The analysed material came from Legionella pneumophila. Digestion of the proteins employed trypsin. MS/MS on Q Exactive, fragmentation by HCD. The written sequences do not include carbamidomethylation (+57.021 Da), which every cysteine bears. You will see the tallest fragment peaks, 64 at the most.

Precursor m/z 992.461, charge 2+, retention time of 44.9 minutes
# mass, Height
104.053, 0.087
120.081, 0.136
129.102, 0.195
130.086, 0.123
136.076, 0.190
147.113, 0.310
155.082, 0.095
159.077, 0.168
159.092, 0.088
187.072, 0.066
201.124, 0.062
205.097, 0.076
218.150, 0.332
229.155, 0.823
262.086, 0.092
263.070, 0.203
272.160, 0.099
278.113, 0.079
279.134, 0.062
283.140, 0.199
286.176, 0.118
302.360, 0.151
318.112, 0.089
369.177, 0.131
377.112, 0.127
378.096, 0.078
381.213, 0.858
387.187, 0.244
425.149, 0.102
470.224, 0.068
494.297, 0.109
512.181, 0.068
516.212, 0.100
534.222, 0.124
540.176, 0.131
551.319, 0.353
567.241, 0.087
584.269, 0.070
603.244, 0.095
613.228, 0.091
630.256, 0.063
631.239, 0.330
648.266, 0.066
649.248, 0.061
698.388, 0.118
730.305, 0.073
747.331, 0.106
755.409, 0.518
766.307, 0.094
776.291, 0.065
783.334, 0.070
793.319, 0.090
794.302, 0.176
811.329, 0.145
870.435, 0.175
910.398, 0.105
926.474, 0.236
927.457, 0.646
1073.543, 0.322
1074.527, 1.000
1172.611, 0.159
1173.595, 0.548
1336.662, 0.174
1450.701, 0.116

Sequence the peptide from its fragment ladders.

In neutral form, the 2+ precursor at m/z 992.461 has a mass of 1982.907 Da.

y ladder from the C-terminus, baseline water + proton = 19.018:
y1 147.113: +128.095 = K
y2 218.150: +71.037 = A
y3 381.213: +163.063 = Y
y4 494.297: +113.084 = L/I
y5 551.319: +57.022 = G
y6 698.388: +147.069 = F
y7 755.409: +57.021 = G
y8 870.435: +115.026 = possibly D
y9 927.457: +57.022 = G
y10 1074.527: +147.070 = F
y11 1173.595: +99.068 = V
y12 1336.662: +163.067 = Y
y13 1450.701: +114.039 = N
Step from the last y ion to MH+: 533.21 = an unresolved gap

The b series goes from the N-terminus, and its starting value is a proton (1.007):
b2 159.077: +158.070 = possibly A + S, or G + T (order not shown)
b3 272.160: +113.083 = L/I
b4 387.187: +115.027 = D
b5 534.222: +147.035 = M(+15.99)
b6 648.266: +114.044 = N
b7 811.329: +163.063 = Y
b8 910.398: +99.069 = V

Partial sequence: <158.070>LDM(ox)NYVFG<115.026>GFGLYAK. L = Leu or Ile.

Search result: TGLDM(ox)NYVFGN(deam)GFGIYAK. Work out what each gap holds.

The gap of 158.070 is TG, calculated 158.069.
The gap of 115.026 is N(deam), calculated 115.027.
The peptide's calculated mass is 1982.908 Da.

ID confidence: 0.99
Fragment matches:
* 147.11 = y1
* 218.15 = y2
* 381.21 = y3
* 494.30 = y4
* 551.32 = y5
* 698.39 = y6
* 755.41 = y7
* 870.44 = y8
* 927.46 = y9
* 1074.53 = y10
* 1173.60 = y11
* 1336.66 = y12
* 1450.70 = y13
* 159.08 = b2
* 272.16 = b3
* 387.19 = b4
* 534.22 = b5
* 648.27 = b6
* 811.33 = b7
* 910.40 = b8
* 129.10 = y1-H2O
* 130.09 = y1-NH3
* 201.12 = y2-NH3
* 369.18 = b4-H2O
* 470.22 = b5-CH4SO
* 516.21 = b5-H2O
* 584.27 = b6-CH4SO
* 630.26 = b6-H2O
* 631.24 = b6-NH3
* 747.33 = b7-CH4SO
* 793.32 = b7-H2O
* 794.30 = b7-NH3
* 783.33 = a7
* 205.10 = int(FG)
* 262.09 = int(M(ox)N)
* 263.07 = int(DM(ox))
* 278.11 = int(NY)
* 377.11 = int(DM(ox)N)
* 425.15 = int(M(ox)NY)
* 540.18 = int(DM(ox)NY)
* 104.05 = imm(M)
* 120.08 = imm(F)
* 136.08 = imm(Y)